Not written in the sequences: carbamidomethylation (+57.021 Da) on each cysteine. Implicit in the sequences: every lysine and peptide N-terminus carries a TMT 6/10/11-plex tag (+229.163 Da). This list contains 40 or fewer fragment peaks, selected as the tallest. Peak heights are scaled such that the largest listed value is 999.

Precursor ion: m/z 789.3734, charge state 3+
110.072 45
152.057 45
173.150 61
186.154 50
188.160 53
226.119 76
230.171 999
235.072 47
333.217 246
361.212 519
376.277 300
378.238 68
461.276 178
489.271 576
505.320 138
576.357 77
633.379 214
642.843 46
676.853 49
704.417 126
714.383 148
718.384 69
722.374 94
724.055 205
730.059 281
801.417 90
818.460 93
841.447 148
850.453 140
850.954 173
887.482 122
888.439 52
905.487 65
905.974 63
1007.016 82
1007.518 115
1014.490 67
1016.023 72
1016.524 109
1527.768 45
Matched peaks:
y1: 376.277
y2: 505.320
y3: 576.357
y4: 633.379
y5: 704.417
y6: 818.460
b1: 361.212
b2: 489.271
b4: 714.383
b5: 801.417
b6: 888.439
y7-H3PO4: 887.482
b8-H3PO4: 1014.490
a1: 333.217
a2: 461.276
internal-QP: 226.119
intact tag: 230.171
Putative peptide: MQPQSSGS(ph)LRS(ph)NAGAEK, 0.75; alternatively MQPQSS(ph)GSLRS(ph)NAGAEK, 0.10; alternatively MQPQSS(ph)GS(ph)LRSNAGAEK, 0.10
Same sequence; the site is what is uncertain.

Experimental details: organism=Mus musculus. The sample: strain: C57BL/6J; material: pancreatic islets.